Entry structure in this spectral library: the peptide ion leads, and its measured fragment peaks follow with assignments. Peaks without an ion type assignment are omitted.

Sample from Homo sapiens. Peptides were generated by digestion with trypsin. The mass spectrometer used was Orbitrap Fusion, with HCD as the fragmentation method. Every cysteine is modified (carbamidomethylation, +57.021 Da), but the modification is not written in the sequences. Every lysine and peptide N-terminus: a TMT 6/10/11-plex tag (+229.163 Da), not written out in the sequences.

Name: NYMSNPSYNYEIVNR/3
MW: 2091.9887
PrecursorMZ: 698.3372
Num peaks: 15
136.08 32 imm. Y
175.12 30 y1
230.17 100 intact tag
344.21 11 b1
501.31 10 y4
507.28 18 b2
630.36 9 y5
638.32 12 b3
725.35 12 b4
775.41 9 y6-H2O
793.42 10 y6
811.40 7 a5
839.39 22 b5
907.46 10 y7
1070.53 11 y8
Match confidence: confident